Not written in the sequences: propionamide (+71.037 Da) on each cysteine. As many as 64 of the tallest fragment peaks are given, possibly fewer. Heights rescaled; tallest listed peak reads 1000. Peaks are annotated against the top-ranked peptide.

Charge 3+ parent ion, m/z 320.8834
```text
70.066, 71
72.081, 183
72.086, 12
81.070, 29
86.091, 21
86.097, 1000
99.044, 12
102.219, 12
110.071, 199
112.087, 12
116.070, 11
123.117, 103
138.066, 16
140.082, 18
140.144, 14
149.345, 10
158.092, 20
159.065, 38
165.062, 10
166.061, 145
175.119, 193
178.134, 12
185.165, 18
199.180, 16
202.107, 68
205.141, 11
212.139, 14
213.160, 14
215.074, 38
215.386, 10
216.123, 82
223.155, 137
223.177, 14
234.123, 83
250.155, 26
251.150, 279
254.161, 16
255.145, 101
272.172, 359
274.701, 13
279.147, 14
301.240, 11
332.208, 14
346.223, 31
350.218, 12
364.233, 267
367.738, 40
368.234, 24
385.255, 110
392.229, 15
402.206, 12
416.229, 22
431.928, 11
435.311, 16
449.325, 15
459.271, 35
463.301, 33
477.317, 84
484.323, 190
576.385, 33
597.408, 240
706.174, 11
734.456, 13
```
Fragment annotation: 175.12: y1, 272.17: y2, 385.26: y3, 484.32: y4, 597.41: y5, 367.74: y6^2, 364.23: b3, 477.32: b4, 576.39: b5, 158.09: y1-NH3, 254.16: y2-H2O, 255.15: y2-NH3, 346.22: b3-H2O, 199.18: a2, 449.33: a4, 185.17: internal IV-CO, 213.16: internal IV, 223.16: internal IH-CO, 251.15: internal IH, 350.22: internal HIV, 463.30: internal IHIV, 70.07: Imm-P, 72.08: Imm-V, 86.10: Imm-L/I, 110.07: Imm-H, 112.09: Imm-R-NH3
Peptide: LIHIVLPR
Conf.: 0.99
Mods: none; Molecular formula: C46H81N13O9; Precursor error: +0.4 ppm; Explained intensity: 78%; Bond coverage: 6 of 7; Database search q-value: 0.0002

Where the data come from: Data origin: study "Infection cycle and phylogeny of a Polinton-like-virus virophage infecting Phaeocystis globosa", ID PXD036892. Sample conditions: method: Q Exactive HF. Digestion was done with trypsin. The data were collected using HCD fragmentation.